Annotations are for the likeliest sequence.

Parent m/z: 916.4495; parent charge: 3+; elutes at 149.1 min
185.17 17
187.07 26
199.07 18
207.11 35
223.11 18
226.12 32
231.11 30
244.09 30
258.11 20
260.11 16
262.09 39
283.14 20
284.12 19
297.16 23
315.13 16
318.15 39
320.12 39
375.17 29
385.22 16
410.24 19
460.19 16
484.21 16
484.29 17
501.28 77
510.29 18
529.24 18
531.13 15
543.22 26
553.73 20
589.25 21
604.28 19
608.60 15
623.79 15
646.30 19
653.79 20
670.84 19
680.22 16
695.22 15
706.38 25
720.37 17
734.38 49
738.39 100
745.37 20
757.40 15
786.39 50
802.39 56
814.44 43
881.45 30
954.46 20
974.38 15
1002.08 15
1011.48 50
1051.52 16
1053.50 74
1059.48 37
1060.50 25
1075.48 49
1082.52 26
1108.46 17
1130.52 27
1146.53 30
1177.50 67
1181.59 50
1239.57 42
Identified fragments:
y4+: 501.28
y6+ +PM[+15.9949]: 745.37
y7+ +G: 802.39
y10+ +GTD: 1075.48
y11+ +A: 1146.53
b2+ +NM[+15.9949]: 262.09
b3+ +I: 375.17
b6+ +TGA: 604.28
b12+: 1177.50
y7-CH4SO+: 738.39
y9-CH4SO+: 954.46
y10-CH4SO+: 1011.48
y10-H2O++: 529.24
y11-CH4SO+: 1082.52
y12-CH4SO+: 1181.59
y14-H2O++: 720.37
internal DGA: 244.09
Peptide call: NM[+15.9949]ITGAAQMDGAILVVAGTDGPM[+15.9949]PQTR (high)
Mods: oxidation on M2 and oxidation on M23

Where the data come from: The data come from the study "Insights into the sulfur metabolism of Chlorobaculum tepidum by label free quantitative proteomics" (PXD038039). The sample was sourced from Chlorobaculum tepidum TLS. The sample: material: whole cell lysate; time: 20 hours post incubation. The digest was prepared with trypsin. Frag. method: HCD.